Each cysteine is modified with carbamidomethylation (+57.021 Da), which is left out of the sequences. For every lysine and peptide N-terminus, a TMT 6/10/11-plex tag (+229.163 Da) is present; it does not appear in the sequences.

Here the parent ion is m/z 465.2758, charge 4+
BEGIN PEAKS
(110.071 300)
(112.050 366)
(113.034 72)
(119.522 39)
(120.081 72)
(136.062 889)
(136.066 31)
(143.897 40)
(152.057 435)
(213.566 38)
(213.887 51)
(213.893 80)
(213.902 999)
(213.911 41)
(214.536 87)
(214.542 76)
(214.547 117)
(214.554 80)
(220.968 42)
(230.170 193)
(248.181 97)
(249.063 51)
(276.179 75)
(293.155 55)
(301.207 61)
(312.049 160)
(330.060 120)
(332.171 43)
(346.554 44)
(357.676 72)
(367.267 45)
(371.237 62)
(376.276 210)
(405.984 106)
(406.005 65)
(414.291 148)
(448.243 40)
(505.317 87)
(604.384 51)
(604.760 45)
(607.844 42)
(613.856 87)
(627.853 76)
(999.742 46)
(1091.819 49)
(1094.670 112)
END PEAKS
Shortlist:
  AIHKEGCVEK | 0.99
PTMs: only the fixed ones
Precursor mass error: -0.5 ppm
Cleavages seen: 8 of 9
Protein: CD63 antigen (CD63, P08962)
Position in protein: 185-194
Taxon: Homo sapiens
Measured neutral mass: 1857.074 Da
Residues whose order the peaks leave open: K4-E5
Peak identities:
imm(H): 110.07
y(1): 376.28
tag ion: 230.17
b(2): 414.29
b(6): 1094.67
y(2): 505.32
b(7) 2+: 627.85
b(3) 2+: 276.18
b(1): 301.21
y(3): 604.38
b(5) 3+: 346.55

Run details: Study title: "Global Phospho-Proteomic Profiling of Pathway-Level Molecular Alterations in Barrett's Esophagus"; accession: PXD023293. The sample analysed here came from Homo sapiens. Sample conditions: material: esophageal biopsy; multiplexed: Barrett's esophagus, paired adjacent normal and non-Barrett's control biopsies. Proteolysis: trypsin. Instrument = Q Exactive HF-X. Where isotope peaks gave a fragment's charge, it was converted to its singly charged m/z.